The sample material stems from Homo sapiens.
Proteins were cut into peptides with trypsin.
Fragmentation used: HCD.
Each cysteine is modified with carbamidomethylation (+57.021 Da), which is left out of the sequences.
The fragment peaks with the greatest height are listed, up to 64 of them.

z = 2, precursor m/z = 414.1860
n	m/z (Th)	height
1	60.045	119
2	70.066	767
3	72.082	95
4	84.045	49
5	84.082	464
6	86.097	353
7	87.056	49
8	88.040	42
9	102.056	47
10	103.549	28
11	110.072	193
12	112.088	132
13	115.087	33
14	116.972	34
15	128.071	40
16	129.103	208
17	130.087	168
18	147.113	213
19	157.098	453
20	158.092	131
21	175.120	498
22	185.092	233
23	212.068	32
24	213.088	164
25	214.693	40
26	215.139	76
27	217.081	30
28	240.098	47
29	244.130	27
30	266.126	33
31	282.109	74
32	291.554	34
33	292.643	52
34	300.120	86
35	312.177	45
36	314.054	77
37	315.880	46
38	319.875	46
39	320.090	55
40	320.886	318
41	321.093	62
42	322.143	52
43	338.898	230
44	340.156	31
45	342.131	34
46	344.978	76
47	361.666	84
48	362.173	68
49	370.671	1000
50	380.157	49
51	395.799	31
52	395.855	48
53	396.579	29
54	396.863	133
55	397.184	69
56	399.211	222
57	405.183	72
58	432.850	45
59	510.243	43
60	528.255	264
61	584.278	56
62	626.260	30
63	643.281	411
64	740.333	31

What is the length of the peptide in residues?
Peptide length = 7 residues.

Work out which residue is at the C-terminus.
The residue is arginine (R).

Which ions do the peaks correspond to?
y1 +R = 175.120, y2 +H = 312.177, y3 +S = 399.211, y4 +E = 528.255, y5 +D = 643.281, y5^2+ = 322.143, y6 +P = 740.333, y6^2+ = 370.671, b2 +SP = 185.092, b3 +D = 300.120, y1-NH3 = 158.092, y4-H2O = 510.243, y5-NH3 = 626.260, y6-H2O^2+ = 361.666, b3-H2O = 282.109, a1 = 60.045, a2 = 157.098, precursor-H2O^2+ = 405.183, PD internal = 213.088, ES internal = 217.081, PDE internal = 342.131, immonium P = 70.066, immonium E-H2O = 84.045, immonium D = 88.040, immonium E = 102.056, immonium H = 110.072, immonium R-NH3 = 112.088

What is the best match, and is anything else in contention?
SPDESHR (confident)

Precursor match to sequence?
The m/z should be 414.1857 in theory, so the error is +0.6 ppm.

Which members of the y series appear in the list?
y1, y2, y3, y4, y5 and y6.